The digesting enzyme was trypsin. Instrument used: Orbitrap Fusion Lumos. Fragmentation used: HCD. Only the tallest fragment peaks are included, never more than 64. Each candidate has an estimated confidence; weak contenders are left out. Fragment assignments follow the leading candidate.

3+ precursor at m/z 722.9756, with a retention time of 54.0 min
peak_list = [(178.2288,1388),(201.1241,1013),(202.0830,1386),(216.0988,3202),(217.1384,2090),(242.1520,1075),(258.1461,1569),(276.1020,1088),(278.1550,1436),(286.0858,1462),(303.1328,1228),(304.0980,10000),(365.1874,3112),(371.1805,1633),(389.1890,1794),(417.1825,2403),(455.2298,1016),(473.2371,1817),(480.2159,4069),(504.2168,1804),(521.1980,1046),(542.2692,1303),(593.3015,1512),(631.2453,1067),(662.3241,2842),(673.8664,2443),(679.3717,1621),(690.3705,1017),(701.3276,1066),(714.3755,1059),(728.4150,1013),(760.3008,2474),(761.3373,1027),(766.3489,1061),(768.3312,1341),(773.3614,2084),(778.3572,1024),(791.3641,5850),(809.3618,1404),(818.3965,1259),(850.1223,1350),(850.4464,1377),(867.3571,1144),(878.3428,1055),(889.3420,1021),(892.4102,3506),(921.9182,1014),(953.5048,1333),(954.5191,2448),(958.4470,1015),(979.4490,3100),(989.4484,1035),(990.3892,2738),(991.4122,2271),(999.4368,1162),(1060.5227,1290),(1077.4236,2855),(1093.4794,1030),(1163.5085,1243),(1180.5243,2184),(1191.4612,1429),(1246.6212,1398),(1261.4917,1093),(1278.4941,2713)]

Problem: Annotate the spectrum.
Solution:
y2	278.1550
y3	365.1874
y4	480.2159
y5	593.3015
y6	760.3008
y7	889.3420
y8	990.3892
y9	1077.4236
y10	1191.4612
y11	1278.4941
y14^2	768.3312
b3	304.0980
b4	417.1825
b5	504.2168
y6-98	662.3241
y7-98	791.3641
y8-98	892.4102
y9-98	979.4490
y10-98	1093.4794
y11-98	1180.5243
y11-17^2	631.2453
y16-17^2	867.3571
b3-18	286.0858
a3	276.1020
a4	389.1890
internal IS	201.1241
internal SN	202.0830
internal SQ	216.0988
internal SGL	258.1461
internal SQS	303.1328

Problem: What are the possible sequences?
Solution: GDMISQSGLSNSTES(+79.97)LDSMK - 99%

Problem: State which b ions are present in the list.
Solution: b3, b4 and b5.